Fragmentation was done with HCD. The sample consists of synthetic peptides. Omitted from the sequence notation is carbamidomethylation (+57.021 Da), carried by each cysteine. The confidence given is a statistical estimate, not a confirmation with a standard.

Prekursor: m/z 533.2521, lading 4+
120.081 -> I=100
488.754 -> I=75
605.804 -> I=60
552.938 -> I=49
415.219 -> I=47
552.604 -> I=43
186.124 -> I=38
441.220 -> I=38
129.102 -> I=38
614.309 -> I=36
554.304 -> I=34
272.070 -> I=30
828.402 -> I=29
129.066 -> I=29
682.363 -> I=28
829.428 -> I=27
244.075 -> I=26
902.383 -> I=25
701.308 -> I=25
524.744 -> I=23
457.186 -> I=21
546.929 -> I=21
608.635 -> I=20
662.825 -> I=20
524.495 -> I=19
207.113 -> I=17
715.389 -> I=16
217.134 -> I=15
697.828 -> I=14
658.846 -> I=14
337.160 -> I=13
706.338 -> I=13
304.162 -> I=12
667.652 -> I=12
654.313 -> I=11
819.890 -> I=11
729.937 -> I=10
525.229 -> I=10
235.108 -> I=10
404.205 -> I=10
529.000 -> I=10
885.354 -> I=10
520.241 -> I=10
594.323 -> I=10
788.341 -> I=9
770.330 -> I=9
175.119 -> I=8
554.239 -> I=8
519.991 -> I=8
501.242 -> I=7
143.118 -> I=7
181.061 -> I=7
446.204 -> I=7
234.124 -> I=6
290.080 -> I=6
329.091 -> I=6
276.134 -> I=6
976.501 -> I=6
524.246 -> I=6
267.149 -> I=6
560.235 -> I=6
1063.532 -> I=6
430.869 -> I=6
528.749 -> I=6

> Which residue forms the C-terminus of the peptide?
Arginine, R.

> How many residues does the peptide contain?
17 amino acid residues.

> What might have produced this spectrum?
ECGKPFSNFSFFQIHER
Estimated confidence: confident
Lower-ranked matches: none close

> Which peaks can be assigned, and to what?
* 120.08 = immonium F
* 488.75 = y7++
* 605.80 = y9++
* 552.94 = y13+++ isotope
* 415.22 = y6++
* 552.60 = y13+++
* 186.12 = GK internal
* 441.22 = y3
* 614.31 = y15+++
* 554.30 = y4
* 272.07 = b2-H2O
* 828.40 = y13++
* 682.36 = y5
* 829.43 = y6
* 902.38 = b8-H2O
* 701.31 = b6-H2O
* 457.19 = b4-H2O
* 662.83 = y10++
* 207.11 = FS-CO internal
* 697.83 = y11-NH3++
* 706.34 = y11++
* 304.16 = y2
* 667.65 = y16+++
* 654.31 = y10-NH3++
* 819.89 = y13-NH3++
* 525.23 = b9-H2O++
* 235.11 = FS internal
* 404.21 = y9+++
* 529.00 = precursor-NH3++++
* 788.34 = b7-H2O
* 175.12 = y1
* 554.24 = b5-H2O
* 446.20 = PFSN internal
* 290.08 = b2
* 329.09 = b3-H2O
* 276.13 = FQ internal
* 976.50 = y7
* 1063.53 = y8
* 528.75 = precursor-H2O++++

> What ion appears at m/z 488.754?
The annotation at m/z 488.754 is y7++, which stands for the last 7 residues (FFQIHER), charge 2+.